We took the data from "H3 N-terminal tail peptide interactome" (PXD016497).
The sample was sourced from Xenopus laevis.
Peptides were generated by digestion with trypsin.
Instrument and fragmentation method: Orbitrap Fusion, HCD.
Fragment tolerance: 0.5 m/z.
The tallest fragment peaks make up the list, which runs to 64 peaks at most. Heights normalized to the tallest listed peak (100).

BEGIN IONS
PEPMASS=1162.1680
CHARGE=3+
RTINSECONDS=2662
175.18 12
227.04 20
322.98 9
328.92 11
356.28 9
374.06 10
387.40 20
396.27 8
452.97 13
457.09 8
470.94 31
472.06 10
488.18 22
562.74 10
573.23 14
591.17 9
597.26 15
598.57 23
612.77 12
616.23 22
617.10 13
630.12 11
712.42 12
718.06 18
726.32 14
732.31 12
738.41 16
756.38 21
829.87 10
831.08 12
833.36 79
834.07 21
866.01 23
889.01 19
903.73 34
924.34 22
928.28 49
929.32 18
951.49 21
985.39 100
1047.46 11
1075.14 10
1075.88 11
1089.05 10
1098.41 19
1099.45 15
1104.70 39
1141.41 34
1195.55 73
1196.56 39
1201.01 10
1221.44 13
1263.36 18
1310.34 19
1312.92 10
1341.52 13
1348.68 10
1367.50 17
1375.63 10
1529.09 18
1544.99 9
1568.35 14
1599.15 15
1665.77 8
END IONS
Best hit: AGEEKTDSGVETQNSDGNPEEDPLGPNTYYDR
Conf.: 90%
Runners-up: n/a
Molecular formula: C143H214N40O62 | Calculated mass: 3483.4822 Da | Precursor error: -0.0 ppm | Bonds covered: 9 of 31 | From protein: Protein LSM14 homolog B-B (lsm14b-b, Q498K9) | Position in protein: 280-311 | Species: Xenopus laevis
Peak identities:
* 175.18 = y1
* 227.04 = y3^2
* 488.18 = b10^2
* 616.23 = y4 or b6
* 833.36 = y14^2
* 928.28 = y7
* 929.32 = y7 iso1
* 985.39 = y8
* 1098.41 = y9
* 1099.45 = y9 iso1
* 1141.41 = y20^2
* 1195.55 = y10
* 1196.56 = y10 iso1
* 1375.63 = b27-18^2
* 1665.77 = y14